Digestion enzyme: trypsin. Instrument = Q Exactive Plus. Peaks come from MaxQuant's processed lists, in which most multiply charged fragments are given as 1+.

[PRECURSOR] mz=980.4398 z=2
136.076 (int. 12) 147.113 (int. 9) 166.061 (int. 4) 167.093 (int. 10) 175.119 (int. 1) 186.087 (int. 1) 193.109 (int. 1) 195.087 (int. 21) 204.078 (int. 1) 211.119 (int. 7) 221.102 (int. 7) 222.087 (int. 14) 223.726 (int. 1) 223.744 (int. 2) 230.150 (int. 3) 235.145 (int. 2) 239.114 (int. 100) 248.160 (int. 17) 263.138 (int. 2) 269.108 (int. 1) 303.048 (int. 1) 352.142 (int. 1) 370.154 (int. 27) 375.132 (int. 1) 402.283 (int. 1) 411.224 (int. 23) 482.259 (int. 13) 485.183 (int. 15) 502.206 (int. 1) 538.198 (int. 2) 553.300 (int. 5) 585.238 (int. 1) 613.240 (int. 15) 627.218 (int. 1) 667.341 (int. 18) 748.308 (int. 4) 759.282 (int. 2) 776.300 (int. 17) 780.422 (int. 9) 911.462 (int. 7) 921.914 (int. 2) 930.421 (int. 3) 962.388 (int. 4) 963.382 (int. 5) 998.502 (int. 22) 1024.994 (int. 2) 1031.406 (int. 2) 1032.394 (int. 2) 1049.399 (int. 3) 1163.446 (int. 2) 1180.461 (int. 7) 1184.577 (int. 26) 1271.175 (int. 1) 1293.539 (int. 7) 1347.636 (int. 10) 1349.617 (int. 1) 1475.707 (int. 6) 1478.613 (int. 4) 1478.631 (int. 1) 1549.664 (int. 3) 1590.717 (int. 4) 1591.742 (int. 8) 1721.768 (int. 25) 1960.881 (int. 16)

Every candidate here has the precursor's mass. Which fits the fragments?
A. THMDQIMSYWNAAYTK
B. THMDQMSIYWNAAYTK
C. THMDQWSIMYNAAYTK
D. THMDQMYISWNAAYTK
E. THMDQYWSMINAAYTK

Choice E, THMDQYWSMINAAYTK. Ion types: b and y; matched: 17 for A, 17 for B, 17 for C, 17 for D and 25 for E.

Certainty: 99%
Matched peaks: immonium Y at 136.076; y1 at 147.113; internal-NA at 186.087; a2 at 211.119; b2-H2O at 221.102; y2-H2O at 230.150; b2 at 239.114; y2 at 248.160; internal-HM at 269.108; b3-H2O at 352.142; b3 at 370.154; internal-MDQ at 375.132; y3 at 411.224; y4 at 482.259; b4 at 485.183; internal-MDQY at 538.198; y5 at 553.300; b5 at 613.240; y6 at 667.341; a6 at 748.308; b6-NH3 at 759.282; b6 at 776.300; y7 at 780.422; y8 at 911.462; b7 at 962.388; y9 at 998.502; b8-H2O at 1031.406; b8-NH3 at 1032.394; b8 at 1049.399; b9-NH3 at 1163.446; b9 at 1180.461; y10 at 1184.577; b10 at 1293.539; y11 at 1347.636; y12 at 1475.707; b12 at 1478.613; b13 at 1549.664; y13 at 1590.717; y14 at 1721.768